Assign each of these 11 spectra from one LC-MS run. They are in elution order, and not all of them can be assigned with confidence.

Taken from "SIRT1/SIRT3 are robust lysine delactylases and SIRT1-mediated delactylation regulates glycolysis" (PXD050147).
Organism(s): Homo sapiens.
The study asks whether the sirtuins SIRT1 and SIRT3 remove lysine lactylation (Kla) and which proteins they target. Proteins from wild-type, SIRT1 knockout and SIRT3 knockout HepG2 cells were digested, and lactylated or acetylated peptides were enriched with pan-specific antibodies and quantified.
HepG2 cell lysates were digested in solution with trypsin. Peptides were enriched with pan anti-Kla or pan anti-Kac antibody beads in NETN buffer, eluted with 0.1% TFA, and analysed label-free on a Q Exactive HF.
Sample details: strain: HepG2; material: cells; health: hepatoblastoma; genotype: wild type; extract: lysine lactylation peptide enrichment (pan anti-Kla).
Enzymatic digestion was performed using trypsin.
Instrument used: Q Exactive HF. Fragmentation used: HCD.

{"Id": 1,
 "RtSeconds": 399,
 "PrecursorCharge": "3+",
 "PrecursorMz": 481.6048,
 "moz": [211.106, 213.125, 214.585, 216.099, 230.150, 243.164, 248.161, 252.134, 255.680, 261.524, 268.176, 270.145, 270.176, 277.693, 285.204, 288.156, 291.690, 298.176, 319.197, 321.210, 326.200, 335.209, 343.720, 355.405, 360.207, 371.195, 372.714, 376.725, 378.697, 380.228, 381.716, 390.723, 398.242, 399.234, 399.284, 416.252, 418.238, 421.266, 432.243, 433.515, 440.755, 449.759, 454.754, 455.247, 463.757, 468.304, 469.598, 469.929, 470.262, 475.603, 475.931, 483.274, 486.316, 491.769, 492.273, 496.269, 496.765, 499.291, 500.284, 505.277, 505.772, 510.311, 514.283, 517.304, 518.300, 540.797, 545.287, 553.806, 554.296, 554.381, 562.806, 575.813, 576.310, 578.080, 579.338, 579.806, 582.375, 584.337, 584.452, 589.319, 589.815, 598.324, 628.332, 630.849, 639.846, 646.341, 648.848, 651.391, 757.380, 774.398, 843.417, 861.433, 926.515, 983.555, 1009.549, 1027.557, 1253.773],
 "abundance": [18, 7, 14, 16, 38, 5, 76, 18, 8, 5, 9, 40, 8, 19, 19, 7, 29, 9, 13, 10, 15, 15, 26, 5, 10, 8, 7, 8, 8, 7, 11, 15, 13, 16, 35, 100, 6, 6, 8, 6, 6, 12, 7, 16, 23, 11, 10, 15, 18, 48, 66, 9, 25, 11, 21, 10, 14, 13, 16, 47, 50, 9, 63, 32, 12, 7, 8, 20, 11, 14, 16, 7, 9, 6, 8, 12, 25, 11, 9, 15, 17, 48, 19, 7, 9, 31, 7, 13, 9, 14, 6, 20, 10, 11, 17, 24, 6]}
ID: RKPK(lac)SQETPATK
Probability correct: 85%
Calculated mass: 1441.7889 Da; Cleavages seen: 9 of 11
Peak labels:
| m/z | ion |
|---|---|
| 248.161 | y(2) |
| 319.197 | y(3) |
| 416.252 | y(4) |
| 517.304 | y(5) |
| 646.341 | y(6) |
| 774.398 | y(7) |
| 861.433 | y(8) |
| 579.806 | y(10)++ |
| 285.204 | b(2) |
| 582.375 | b(4) |
| 291.690 | b(4)++ |
| 335.209 | b(5)++ |
| 399.234 | b(6)++ |
| 926.515 | b(7) |
| 463.757 | b(7)++ |
| 1027.557 | b(8) |
| 514.283 | b(8)++ |
| 562.806 | b(9)++ |
| 598.324 | b(10)++ |
| 648.848 | b(11)++ |
| 230.150 | y(2)-H2O |
| 398.242 | y(4)-H2O |
| 499.291 | y(5)-H2O |
| 628.332 | y(6)-H2O |
| 757.380 | y(7)-NH3 |
| 378.697 | y(7)-H2O++ |
| 843.417 | y(8)-H2O |
| 268.176 | b(2)-NH3 |
| 651.391 | b(5)-H2O |
| 326.200 | b(5)-H2O++ |
| 390.723 | b(6)-NH3++ |
| 454.754 | b(7)-H2O++ |
| 455.247 | b(7)-NH3++ |
| 1009.549 | b(8)-H2O |
| 505.277 | b(8)-H2O++ |
| 505.772 | b(8)-NH3++ |
| 553.806 | b(9)-H2O++ |
| 554.296 | b(9)-NH3++ |
| 589.319 | b(10)-H2O++ |
| 589.815 | b(10)-NH3++ |
| 639.846 | b(11)-H2O++ |
| 554.381 | a(4) |
| 475.603 | precursor-H2O+++ |
| 475.931 | precursor-NH3+++ |
| 216.099 | internal SQ |
| 252.134 | internal TPA-H2O |
| 270.145 | internal TPA |
| 288.156 | internal K(lac)S |
| 298.176 | internal PK(lac) |
| 371.195 | internal TPAT |

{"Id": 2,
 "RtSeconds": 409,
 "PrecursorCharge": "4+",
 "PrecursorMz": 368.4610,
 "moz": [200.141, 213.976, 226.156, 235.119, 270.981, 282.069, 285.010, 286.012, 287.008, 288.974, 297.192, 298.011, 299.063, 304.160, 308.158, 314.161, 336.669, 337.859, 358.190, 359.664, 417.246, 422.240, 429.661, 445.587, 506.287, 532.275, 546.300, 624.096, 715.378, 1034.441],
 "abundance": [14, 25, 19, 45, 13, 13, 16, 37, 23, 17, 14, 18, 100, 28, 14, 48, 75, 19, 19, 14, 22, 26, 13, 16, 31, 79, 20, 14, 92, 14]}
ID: HPPKPAKPEK(lac)NR
Probability correct: 30%
Peak labels:
| m/z | ion |
|---|---|
| 715.378 | y(5) |
| 358.190 | y(5)++ |
| 422.240 | y(6)++ |
| 506.287 | y(8)++ |
| 337.859 | y(8)+++ |
| 235.119 | b(2) |
| 314.161 | b(3)-H2O |
| 297.192 | internal KPA |

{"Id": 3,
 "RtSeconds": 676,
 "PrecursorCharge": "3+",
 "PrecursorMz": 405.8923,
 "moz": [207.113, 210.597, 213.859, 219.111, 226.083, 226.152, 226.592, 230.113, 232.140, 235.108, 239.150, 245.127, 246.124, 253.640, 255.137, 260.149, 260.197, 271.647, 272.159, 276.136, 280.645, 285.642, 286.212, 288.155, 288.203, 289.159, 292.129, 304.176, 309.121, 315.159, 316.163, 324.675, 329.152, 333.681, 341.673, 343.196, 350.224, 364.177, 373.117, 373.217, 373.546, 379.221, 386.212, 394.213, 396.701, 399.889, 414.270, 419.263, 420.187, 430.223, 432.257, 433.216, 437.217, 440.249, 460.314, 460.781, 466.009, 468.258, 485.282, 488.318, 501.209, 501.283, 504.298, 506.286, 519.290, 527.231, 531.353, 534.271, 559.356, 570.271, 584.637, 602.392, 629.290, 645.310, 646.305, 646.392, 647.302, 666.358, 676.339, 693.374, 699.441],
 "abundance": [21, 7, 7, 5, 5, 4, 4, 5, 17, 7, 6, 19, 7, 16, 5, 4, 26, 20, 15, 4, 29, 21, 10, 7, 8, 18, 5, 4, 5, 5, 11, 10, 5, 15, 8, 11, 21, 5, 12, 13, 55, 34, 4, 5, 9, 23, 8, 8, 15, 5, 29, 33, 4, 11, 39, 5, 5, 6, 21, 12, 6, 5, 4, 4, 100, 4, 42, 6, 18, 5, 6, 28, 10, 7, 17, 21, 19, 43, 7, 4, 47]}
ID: RFEHSAK(lac)LR
Probability correct: 40%
Peak labels:
| m/z | ion |
|---|---|
| 288.203 | y(2) |
| 488.318 | y(3) |
| 559.356 | y(4) |
| 646.392 | y(5) |
| 304.176 | b(2) |
| 433.216 | b(3) |
| 570.271 | b(4) |
| 285.642 | b(4)++ |
| 399.889 | precursor-H2O+++ |

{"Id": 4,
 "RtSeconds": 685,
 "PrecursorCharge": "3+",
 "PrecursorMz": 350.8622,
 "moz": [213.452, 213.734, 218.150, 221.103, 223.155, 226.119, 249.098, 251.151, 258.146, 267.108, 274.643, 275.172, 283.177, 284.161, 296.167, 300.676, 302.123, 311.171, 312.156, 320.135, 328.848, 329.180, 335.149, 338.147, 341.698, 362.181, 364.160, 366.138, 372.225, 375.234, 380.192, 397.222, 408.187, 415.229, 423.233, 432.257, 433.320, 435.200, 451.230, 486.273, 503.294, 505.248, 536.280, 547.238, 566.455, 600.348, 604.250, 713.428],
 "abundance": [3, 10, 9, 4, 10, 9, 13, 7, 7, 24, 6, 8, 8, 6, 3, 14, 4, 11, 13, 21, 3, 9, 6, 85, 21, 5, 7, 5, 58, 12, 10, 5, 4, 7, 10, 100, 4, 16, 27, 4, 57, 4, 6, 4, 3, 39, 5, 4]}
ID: AEHIPAGK(lac)R
Probability correct: 90%
Calculated mass: 1049.5618 Da; Cleavages seen: 5 of 8
Peak labels:
| m/z | ion |
|---|---|
| 375.234 | y(2) |
| 432.257 | y(3) |
| 503.294 | y(4) |
| 600.348 | y(5) |
| 300.676 | y(5)++ |
| 713.428 | y(6) |
| 338.147 | b(3) |
| 451.230 | b(4) |
| 226.119 | b(4)++ |
| 274.643 | b(5)++ |
| 415.229 | y(3)-NH3 |
| 486.273 | y(4)-NH3 |
| 320.135 | b(3)-H2O |
| 423.233 | a(4) |
| 223.155 | internal HI-CO |
| 249.098 | internal EH-H2O |
| 251.151 | internal HI |
| 258.146 | internal GK(lac) |
| 267.108 | internal EH |
| 329.180 | internal AGK(lac) |
| 362.181 | internal EHI-H2O |
| 380.192 | internal EHI |

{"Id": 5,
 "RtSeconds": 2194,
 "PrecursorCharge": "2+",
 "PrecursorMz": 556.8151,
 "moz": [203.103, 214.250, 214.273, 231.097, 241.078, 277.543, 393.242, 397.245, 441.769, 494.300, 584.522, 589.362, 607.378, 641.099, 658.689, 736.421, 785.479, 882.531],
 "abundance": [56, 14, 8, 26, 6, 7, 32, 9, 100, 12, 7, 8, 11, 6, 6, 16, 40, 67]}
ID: TEPPVK(lac)LEK
Probability correct: 35%
Peak labels:
| m/z | ion |
|---|---|
| 589.362 | y(4) |
| 785.479 | y(6) |
| 393.242 | y(6)++ |
| 882.531 | y(7) |
| 441.769 | y(7)++ |
| 231.097 | b(2) |
| 203.103 | a(2) |
| 397.245 | internal PVK(lac) |
| 494.300 | internal PPVK(lac) |
| 607.378 | internal PPVK(lac)L |
| 736.421 | internal PPVK(lac)LE |

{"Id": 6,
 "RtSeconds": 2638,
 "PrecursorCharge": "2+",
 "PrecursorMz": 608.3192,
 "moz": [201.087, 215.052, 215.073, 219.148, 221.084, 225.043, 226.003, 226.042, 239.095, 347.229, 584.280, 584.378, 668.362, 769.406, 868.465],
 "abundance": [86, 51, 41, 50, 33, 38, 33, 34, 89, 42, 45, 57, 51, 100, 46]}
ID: EAFVTSAYK(lac)K
Probability correct: 80%
Next best: EAFVTSAYKK(lac), 10%
The doubt is over which residue is modified.
Peak labels, assuming the first:
| m/z | ion |
|---|---|
| 347.229 | y(2) |
| 668.362 | y(5) |
| 769.406 | y(6) |
| 868.465 | y(7) |
| 201.087 | b(2) |

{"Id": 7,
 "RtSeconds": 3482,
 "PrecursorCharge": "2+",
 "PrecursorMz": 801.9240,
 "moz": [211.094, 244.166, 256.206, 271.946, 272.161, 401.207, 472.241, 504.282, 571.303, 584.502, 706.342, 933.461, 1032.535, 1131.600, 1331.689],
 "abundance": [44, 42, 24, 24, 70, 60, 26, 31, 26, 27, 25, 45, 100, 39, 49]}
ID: K(lac)AEAVVNTVDISER
Probability correct: 40%
Peak labels:
| m/z | ion |
|---|---|
| 504.282 | y(4) |
| 933.461 | y(8) |
| 1032.535 | y(9) |
| 1131.600 | y(10) |
| 1331.689 | y(12) |
| 272.161 | b(2) |
| 401.207 | b(3) |
| 472.241 | b(4) |
| 571.303 | b(5) |
| 706.342 | b(13)-NH3++ |
| 244.166 | a(2) |

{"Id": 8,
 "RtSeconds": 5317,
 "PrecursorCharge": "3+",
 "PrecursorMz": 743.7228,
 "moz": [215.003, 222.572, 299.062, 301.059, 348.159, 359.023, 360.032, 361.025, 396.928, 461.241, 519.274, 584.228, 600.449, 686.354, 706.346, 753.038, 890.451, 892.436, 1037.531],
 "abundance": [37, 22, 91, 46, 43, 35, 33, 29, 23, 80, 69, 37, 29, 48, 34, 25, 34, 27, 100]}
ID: M(ox)K(lac)LPQFGISTPGSDLHVNAK via the M+1 peak
Probability correct: 40%
Peak labels:
| m/z | ion |
|---|---|
| 1037.531 | y(10) |
| 519.274 | y(10)++ |
| 348.159 | b(2) |
| 461.241 | b(3) |
| 686.354 | b(5) |
| 890.451 | b(7) |

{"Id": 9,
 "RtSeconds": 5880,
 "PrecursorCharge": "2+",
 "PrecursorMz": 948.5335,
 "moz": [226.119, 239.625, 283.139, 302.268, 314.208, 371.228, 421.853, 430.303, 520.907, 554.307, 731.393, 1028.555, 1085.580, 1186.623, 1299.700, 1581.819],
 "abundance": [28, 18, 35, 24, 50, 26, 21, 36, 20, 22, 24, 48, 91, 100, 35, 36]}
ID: LK(lac)GPQITGPSLEGDLGLK via the M+1 peak
Probability correct: 40%
Peak labels:
| m/z | ion |
|---|---|
| 430.303 | y(4) |
| 731.393 | y(7) |
| 1028.555 | y(10) |
| 1085.580 | y(11) |
| 1186.623 | y(12) |
| 1299.700 | y(13) |
| 1581.819 | y(16) |
| 314.208 | b(2) |
| 371.228 | b(3) |
| 226.119 | internal PQ |
| 283.139 | internal GPQ |

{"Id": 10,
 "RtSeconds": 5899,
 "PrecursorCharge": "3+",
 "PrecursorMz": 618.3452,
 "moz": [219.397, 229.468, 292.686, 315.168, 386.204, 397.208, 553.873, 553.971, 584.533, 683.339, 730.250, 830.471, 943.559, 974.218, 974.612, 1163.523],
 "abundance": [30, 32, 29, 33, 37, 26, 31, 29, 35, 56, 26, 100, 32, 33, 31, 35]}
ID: NK(lac)APAEVQITAEQLLR
Probability correct: 40%
Peak labels:
| m/z | ion |
|---|---|
| 830.471 | y(7) |
| 943.559 | y(8) |
| 315.168 | b(2) |
| 386.204 | b(3) |
| 683.339 | b(6) |
| 397.208 | internal PAEV |

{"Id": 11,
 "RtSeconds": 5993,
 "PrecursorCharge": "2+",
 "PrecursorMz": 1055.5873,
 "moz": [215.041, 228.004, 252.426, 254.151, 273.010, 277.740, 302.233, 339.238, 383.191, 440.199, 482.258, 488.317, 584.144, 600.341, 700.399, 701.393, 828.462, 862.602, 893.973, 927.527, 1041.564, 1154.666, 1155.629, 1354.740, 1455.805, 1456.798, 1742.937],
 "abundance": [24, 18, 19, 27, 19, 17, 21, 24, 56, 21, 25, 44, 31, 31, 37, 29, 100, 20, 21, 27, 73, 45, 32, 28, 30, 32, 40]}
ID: VPGIDATTK(lac)LNVGAPDVTLR via the M+1 peak
Probability correct: 90%
Calculated mass: 2108.1477 Da; Cleavages seen: 10 of 19
Peak labels:
| m/z | ion |
|---|---|
| 488.317 | y(4) |
| 700.399 | y(6) |
| 828.462 | y(8) |
| 927.527 | y(9) |
| 1041.564 | y(10) |
| 1154.666 | y(11) |
| 1455.805 | y(13) |
| 1742.937 | y(16) |
| 254.151 | b(3) |
| 482.258 | b(5) |
| 383.191 | internal PGID |
| 1456.798 | y(13) isotope |